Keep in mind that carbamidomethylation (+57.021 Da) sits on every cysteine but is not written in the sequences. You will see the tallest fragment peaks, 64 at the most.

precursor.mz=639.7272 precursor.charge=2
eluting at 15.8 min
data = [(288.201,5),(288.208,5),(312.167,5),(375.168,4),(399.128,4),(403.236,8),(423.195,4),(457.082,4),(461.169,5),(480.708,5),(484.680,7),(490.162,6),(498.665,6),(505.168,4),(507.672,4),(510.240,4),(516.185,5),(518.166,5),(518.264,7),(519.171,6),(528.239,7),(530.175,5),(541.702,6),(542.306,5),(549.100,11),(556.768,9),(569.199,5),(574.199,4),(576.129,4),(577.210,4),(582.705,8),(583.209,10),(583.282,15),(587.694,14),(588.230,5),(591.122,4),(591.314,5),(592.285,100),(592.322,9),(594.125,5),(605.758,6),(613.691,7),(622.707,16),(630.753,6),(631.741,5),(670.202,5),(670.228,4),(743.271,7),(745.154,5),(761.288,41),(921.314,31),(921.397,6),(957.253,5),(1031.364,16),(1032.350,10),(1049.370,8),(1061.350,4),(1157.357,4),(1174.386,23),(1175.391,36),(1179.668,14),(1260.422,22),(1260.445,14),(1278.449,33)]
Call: NDQCY(ph)DDIR
Chance of being right: 99%
Modified residues: phosphorylation on Y5
Bond coverage: 7 of 8
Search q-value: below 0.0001
Protein match: Coronin-1C (CORO1C, Q9ULV4)
Protein positions: 20-28
Organism: Homo sapiens
Peak assignments: y2 (288.20); y3 (403.24); y6^2 (461.17); y7-H2O^2 (516.19); b4 (518.17); y4 (518.26); y8-NH3^2 (574.20); y8^2 (582.71); y8^2 iso1 (583.21); y5-H2O (743.27); y5 (761.29); y6 (921.31); y7-H2O (1031.36); y7-NH3 (1032.35); y7 (1049.37); precursor (1278.45)

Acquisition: Material from Homo sapiens was analysed. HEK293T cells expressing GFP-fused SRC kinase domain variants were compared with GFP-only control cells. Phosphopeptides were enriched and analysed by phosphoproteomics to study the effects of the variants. The sample: strain: HEK293T; material: cell lysate; extract: TiO2 phosphopeptide enrichment. The proteins underwent trypsin digestion.